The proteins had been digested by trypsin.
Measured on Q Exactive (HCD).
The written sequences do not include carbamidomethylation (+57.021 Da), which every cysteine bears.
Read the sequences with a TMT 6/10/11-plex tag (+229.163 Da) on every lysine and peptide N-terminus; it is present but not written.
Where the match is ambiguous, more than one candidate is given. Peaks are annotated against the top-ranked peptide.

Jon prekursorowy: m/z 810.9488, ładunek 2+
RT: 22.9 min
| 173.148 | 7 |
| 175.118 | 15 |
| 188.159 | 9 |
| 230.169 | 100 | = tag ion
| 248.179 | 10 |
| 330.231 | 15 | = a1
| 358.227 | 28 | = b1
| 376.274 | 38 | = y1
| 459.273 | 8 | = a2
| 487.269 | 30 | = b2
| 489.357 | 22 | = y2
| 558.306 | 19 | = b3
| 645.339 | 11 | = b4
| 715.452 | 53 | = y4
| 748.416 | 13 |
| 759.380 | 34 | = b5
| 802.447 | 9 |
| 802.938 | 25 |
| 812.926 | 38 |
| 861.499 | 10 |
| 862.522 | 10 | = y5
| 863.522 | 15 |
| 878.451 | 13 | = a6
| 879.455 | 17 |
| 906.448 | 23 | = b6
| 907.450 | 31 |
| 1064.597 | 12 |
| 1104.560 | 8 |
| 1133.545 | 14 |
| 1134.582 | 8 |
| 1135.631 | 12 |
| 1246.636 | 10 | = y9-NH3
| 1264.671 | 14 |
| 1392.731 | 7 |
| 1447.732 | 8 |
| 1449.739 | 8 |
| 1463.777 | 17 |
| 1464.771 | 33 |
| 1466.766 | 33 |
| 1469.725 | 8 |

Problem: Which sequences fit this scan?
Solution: QEASNFPELK, confident